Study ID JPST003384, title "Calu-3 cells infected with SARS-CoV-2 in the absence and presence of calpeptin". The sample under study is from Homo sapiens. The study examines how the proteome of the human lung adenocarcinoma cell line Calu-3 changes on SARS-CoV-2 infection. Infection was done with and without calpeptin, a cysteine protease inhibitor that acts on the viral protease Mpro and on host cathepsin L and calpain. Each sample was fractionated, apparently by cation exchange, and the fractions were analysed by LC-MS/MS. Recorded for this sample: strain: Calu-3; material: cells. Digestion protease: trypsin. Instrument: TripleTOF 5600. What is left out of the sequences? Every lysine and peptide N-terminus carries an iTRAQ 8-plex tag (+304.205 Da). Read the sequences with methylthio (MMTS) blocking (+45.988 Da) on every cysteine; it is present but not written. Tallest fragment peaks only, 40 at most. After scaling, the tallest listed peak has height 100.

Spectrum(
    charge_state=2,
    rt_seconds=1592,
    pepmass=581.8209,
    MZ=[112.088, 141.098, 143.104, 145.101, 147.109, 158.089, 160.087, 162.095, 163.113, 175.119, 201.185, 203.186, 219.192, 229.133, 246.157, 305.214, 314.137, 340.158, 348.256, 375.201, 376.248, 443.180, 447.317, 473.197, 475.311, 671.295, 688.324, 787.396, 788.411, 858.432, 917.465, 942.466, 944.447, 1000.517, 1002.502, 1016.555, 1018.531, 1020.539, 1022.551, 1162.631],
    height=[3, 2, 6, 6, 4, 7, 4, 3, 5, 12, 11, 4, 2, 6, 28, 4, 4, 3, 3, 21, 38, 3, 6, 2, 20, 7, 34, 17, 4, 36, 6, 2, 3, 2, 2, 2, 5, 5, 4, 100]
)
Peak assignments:
| m/z | ion |
|---|---|
| 175.119 | y1 |
| 246.157 | y2 |
| 375.201 | y3 |
| 688.324 | y6 |
| 787.396 | y7 |
| 376.248 | b1 |
| 475.311 | b2 |
| 158.089 | y1-NH3 |
| 229.133 | y2-NH3 |
| 473.197 | y4-NH3 |
| 671.295 | y6-NH3 |
| 348.256 | a1 |
| 447.317 | a2 |
| 1162.631 | p |
| 314.137 | PTD internal |
| 443.180 | PTDE internal |
| 112.088 | immonium R-NH3 |
| 305.214 | tag ion |
Best match: AVPTDEAR
Estimated confidence: very strong, 99%
Formula: C42[13C]7H83N14[15N]O17 | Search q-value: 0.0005 | Observed mass: 1161.627 Da